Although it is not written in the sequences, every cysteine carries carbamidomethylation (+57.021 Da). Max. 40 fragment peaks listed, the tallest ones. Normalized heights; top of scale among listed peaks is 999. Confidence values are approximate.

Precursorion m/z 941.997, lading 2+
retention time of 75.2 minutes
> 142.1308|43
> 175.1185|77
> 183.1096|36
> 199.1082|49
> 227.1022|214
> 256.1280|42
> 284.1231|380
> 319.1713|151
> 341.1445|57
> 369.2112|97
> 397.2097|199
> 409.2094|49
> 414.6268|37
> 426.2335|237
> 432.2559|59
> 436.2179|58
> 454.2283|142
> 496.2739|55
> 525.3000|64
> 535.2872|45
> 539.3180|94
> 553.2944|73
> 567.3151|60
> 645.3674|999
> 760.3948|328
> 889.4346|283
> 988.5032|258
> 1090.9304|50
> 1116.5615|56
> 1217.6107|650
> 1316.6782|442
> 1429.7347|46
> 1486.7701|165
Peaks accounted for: y1 +R at 175.1185, y3 +GS at 319.1713, y4 +L at 432.2559, y7 +GGV at 645.3674, y8 +N[Deamidated] at 760.3948, y9 +E at 889.4346, y10 +V at 988.5032, y11 +Q at 1116.5615, y12 +T at 1217.6107, y13 +V at 1316.6782, y15 +GL at 1486.7701, b4 at 397.2097, b5 +G at 454.2283, b6 +L at 567.3151, b5-18 at 436.2179, a4 at 369.2112, a5 at 426.2335, a6 at 539.3180, int PE-28 at 199.1082, int PE at 227.1022, int GPE at 284.1231, int GPEG at 341.1445, int PEGLV at 496.2739
Assignment: IGPEGLVTQVEN[Deamidated]GGVLGSR
How sure: 0.99
Also possible: none
Mods: deamidation on N12
Molecular formula: C80H135N23O29
Share of listed intensity explained: 91%
Bond coverage: 12 of 18
From protein: Pyruvate kinase PKLR (PKLR, P30613)
Observed mass: 1881.979 Da

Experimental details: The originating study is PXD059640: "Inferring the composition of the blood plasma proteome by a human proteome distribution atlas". The biological source of the sample is Homo sapiens. Peptides were generated by digestion with trypsin. Spectra from Q Exactive, fragmentation method HCD.